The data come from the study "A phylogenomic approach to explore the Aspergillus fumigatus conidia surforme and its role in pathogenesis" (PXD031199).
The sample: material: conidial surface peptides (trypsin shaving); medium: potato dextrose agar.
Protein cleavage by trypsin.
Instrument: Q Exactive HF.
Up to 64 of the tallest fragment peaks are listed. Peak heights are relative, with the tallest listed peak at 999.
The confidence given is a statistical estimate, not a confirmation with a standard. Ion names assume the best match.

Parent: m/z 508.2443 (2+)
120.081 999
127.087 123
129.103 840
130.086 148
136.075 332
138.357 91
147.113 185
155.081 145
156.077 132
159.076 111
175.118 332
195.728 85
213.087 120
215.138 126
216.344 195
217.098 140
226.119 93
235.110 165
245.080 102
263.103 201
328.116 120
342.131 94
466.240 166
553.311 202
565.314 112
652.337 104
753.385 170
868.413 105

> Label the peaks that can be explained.
y_1 +R = 175.118, y_4 +GYA = 466.240, y_5 +V = 565.314, y_6 +S = 652.337, y_7 +T = 753.385, y_8 +D = 868.413, b_2 +FD = 263.103, a_2 = 235.110, immonium F = 120.081, immonium Y = 136.075

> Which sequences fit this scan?
1. FDTSVGYAR (secure, 99%)

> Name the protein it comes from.
amidase (IFM46972_06971, A0A8H3RWN1, Aspergillus udagawae), residues 121 to 129 (shared; other genes: 7).

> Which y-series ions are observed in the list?
y1, y4, y5, y6, y7 and y8.

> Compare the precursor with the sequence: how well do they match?
Calculation gives m/z 508.2458, hence an error of -3.0 ppm.